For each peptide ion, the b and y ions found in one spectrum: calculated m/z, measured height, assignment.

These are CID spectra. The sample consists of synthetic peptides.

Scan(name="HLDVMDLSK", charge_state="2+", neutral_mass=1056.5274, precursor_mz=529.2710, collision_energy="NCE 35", msms=[(231.632, 1, "y4(2+)"), (233.126, 1, "b4(2+)"), (234.145, 11, "y2"), (251.150, 50, "b2"), (297.152, 1, "y5(2+)"), (347.229, 34, "y3"), (356.160, 1, "b6(2+)"), (366.177, 9, "b3"), (404.199, 1, "y7(2+)"), (412.702, 1, "b7(2+)"), (456.218, 3, "b8(2+)"), (460.742, 1, "y8(2+)"), (462.256, 4, "y4"), (465.246, 7, "b4"), (593.296, 8, "y5"), (596.286, 4, "b5"), (692.365, 17, "y6"), (711.313, 43, "b6"), (807.392, 100, "y7"), (824.397, 13, "b7"), (911.429, 11, "b8"), (920.476, 32, "y8")])

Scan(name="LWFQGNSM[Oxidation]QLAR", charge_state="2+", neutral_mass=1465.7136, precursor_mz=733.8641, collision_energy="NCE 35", msms=[(246.156, 8, "y2"), (300.171, 37, "b2"), (359.240, 11, "y3"), (361.187, 5, "y6(2+)"), (418.208, 3, "y7(2+)"), (447.239, 19, "b3"), (487.299, 25, "y4"), (575.298, 30, "b4"), (584.282, 100, "y10(2+)"), (632.319, 19, "b5"), (634.334, 21, "y5"), (677.322, 46, "y11(2+)"), (721.366, 31, "y6"), (746.362, 4, "b6"), (833.394, 5, "b7"), (835.409, 24, "y7"), (892.431, 89, "y8"), (980.429, 7, "b8"), (1020.489, 60, "y9"), (1108.488, 10, "b9"), (1167.557, 61, "y10"), (1221.572, 11, "b10"), (1292.609, 16, "b11"), (1353.637, 1, "y11")])

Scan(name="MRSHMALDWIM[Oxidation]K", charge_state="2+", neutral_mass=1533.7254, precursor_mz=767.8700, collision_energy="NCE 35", msms=[(288.149, 3, "b2"), (294.148, 13, "y2"), (375.181, 2, "b3"), (407.232, 6, "y3"), (411.215, 1, "y6(2+)"), (414.204, 1, "b7(2+)"), (471.718, 5, "b8(2+)"), (512.240, 7, "b4"), (512.254, 7, "y8(2+)"), (564.758, 17, "b9(2+)"), (593.312, 56, "y4"), (621.300, 26, "b10(2+)"), (624.299, 3, "y10(2+)"), (643.280, 8, "b5"), (694.817, 20, "b11(2+)"), (702.350, 3, "y11(2+)"), (708.339, 13, "y5"), (714.317, 16, "b6"), (821.423, 4, "y6"), (827.401, 24, "b7"), (892.460, 6, "y7"), (942.428, 100, "b8"), (1023.500, 4, "y8"), (1128.508, 14, "b9"), (1160.559, 1, "y9"), (1241.592, 36, "b10"), (1247.591, 2, "y10"), (1388.627, 4, "b11")])

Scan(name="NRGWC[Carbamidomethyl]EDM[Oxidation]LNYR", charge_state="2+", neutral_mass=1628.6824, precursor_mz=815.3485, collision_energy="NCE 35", msms=[(271.151, 3, "b2"), (328.173, 1, "b3"), (338.182, 3, "y2"), (452.225, 4, "y3"), (478.711, 1, "y7(2+)"), (514.252, 2, "b4"), (533.197, 1, "b8(2+)"), (558.726, 1, "y8(2+)"), (565.309, 4, "y4"), (646.761, 2, "b10(2+)"), (674.283, 3, "b5"), (712.345, 53, "y5"), (728.293, 5, "b11(2+)"), (758.327, 3, "y11(2+)"), (803.325, 14, "b6"), (827.372, 6, "y6"), (918.352, 100, "b7"), (956.414, 2, "y7"), (1065.388, 2, "b8"), (1116.445, 3, "y8"), (1178.472, 1, "b9"), (1292.515, 4, "b10"), (1302.524, 2, "y9"), (1359.546, 9, "y10"), (1455.578, 4, "b11")])

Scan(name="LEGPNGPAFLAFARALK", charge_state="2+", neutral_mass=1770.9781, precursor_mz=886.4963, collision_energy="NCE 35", msms=[(260.197, 1, "y2"), (300.155, 1, "b3"), (331.234, 1, "y3"), (397.208, 1, "b4"), (445.285, 1, "y8(2+)"), (487.335, 3, "y4"), (511.251, 1, "b5"), (554.337, 1, "y10(2+)"), (558.372, 6, "y5"), (568.273, 1, "b6"), (602.864, 1, "y11(2+)"), (631.374, 3, "y12(2+)"), (665.325, 1, "b7"), (688.396, 2, "y13(2+)"), (705.441, 9, "y6"), (721.383, 1, "b14(2+)"), (736.922, 9, "y14(2+)"), (756.902, 13, "b15(2+)"), (765.433, 100, "y15(2+)"), (776.478, 12, "y7"), (829.954, 10, "y16(2+)"), (889.562, 2, "y8"), (996.515, 2, "b10"), (1036.630, 7, "y9"), (1067.552, 2, "b11"), (1107.667, 2, "y10"), (1204.720, 12, "y11"), (1214.620, 1, "b12"), (1261.742, 9, "y12"), (1285.658, 1, "b13"), (1375.784, 1, "y13"), (1441.759, 1, "b14"), (1472.837, 1, "y14"), (1512.796, 1, "b15"), (1529.859, 1, "y15"), (1625.880, 2, "b16"), (1658.901, 1, "y16")])

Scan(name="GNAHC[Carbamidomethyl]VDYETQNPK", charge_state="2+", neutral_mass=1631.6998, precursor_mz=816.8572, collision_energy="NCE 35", msms=[(243.109, 1, "b3"), (244.166, 8, "y2"), (358.208, 11, "y3"), (380.168, 19, "b4"), (440.214, 1, "y7(2+)"), (486.267, 4, "y4"), (497.727, 1, "y8(2+)"), (540.198, 26, "b5"), (547.262, 1, "y9(2+)"), (574.227, 1, "b10(2+)"), (587.315, 33, "y5"), (627.277, 2, "y10(2+)"), (638.257, 3, "b11(2+)"), (639.267, 35, "b6"), (695.278, 1, "b12(2+)"), (695.806, 89, "y11(2+)"), (716.357, 24, "y6"), (731.325, 27, "y12(2+)"), (743.804, 3, "b13(2+)"), (754.294, 57, "b7"), (788.346, 5, "y13(2+)"), (879.421, 70, "y7"), (917.357, 20, "b8"), (994.448, 77, "y8"), (1046.400, 26, "b9"), (1093.516, 71, "y9"), (1147.447, 11, "b10"), (1253.547, 100, "y10"), (1275.506, 20, "b11"), (1389.549, 41, "b12"), (1390.606, 18, "y11"), (1486.602, 1, "b13")])